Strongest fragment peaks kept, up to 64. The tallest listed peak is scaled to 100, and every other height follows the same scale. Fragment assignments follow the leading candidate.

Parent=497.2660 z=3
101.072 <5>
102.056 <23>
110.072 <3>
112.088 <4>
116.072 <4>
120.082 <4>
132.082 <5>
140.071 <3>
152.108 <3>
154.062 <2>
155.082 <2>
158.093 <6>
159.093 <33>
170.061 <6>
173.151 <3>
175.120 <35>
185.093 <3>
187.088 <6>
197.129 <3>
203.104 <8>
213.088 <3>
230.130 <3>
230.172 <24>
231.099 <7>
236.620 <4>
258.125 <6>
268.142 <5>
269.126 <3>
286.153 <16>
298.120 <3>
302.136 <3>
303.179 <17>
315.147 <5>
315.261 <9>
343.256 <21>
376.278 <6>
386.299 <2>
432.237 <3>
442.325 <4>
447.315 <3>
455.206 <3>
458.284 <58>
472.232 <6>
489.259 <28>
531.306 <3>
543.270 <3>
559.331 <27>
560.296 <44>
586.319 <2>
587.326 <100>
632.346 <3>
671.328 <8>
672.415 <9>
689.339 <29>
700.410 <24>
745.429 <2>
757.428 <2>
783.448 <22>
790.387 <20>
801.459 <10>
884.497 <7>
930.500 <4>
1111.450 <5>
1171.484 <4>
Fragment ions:
175.12 → y(1) +R
303.18 → y(2) +Q
489.26 → y(3) +W
560.30 → y(4) +A
689.34 → y(5) +E
790.39 → y(6) +T
343.26 → b(1) +(tmt)-L
458.28 → b(2) +D
587.33 → b(3) +E
700.41 → b(4) +L
801.46 → b(5) +T
930.50 → b(6) +E
158.09 → y(1)-17
286.15 → y(2)-17
472.23 → y(3)-17
236.62 → y(3)-17^2
543.27 → y(4)-17
671.33 → y(5)-18
783.45 → b(5)-18
315.26 → a(1)
559.33 → a(3)
672.42 → a(4)
203.10 → internal TE-28
213.09 → internal TE-18
230.13 → internal AW-28
231.10 → internal TE
258.13 → internal AW
302.14 → internal TEA
315.15 → internal WQ
101.07 → imm Q
102.06 → imm E
112.09 → imm R-17
159.09 → imm W
230.17 → cleaved tag
Call: (tmt)-LDELTEAWQR, probability 0.99
Modifications: a TMT 6/10/11-plex tag on the N-terminus
Elemental formula: C63[13C]4H105N16[15N]O21
Theoretical neutral mass: 1488.7775 Da
Error: -0.9 ppm
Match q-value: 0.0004
Protein's organism: Cupriavidus necator

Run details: The analysed material came from Cupriavidus necator H16. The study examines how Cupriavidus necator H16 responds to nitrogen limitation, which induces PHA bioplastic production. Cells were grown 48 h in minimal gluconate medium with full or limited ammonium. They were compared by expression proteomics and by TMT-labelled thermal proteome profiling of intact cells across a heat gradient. Sample details: strain: H16; material: cells. Peptides were produced with trypsin as the protease. MS used: Q Exactive. Charge deconvolution was applied to those fragments whose charge was readable.